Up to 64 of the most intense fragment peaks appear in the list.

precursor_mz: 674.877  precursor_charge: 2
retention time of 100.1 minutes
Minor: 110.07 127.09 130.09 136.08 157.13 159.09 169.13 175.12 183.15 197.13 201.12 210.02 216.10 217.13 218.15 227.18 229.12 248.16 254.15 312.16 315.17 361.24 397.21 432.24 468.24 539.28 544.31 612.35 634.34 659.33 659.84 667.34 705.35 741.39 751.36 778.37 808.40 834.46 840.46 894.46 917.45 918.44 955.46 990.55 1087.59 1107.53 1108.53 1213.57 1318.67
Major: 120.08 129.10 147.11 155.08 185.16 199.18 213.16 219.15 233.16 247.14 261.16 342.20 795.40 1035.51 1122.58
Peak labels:
ion	m/z
y1+ +K	147.11
y3+ +SY	397.21
y4+ +A	468.24
y5+ +A	539.28
y6+ +Q	667.34
y7+ +Q	795.40
y8+ +V	894.46
y10+ +DL	1122.58
b2+ +IL	227.18
b3+ +D	342.20
y1-H2O+	129.10
y1-NH3+	130.09
y7-NH3+	778.37
a2+	199.18
Imm-Y	136.08
Best hit: ILDLVQQAASYK
Confidence: high, 99%
Modifications: none; Explained intensity: 27%; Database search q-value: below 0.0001; From protein: Ribosomal protein eL8/eL30/eS12/Gadd45 domain-containing protein (DPMN_032528, A0A9D4M3X6); Position in protein: 21-32; Precursor neutral mass: 1347.739 Da; Stretches of unproven order: S10-Y11

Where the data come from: The sample was prepared from Dreissena rostriformis bugensis. Sample details: material: digestive gland. Proteolysis was carried out with trypsin. What were the spectra measured on? Q Exactive HF-X.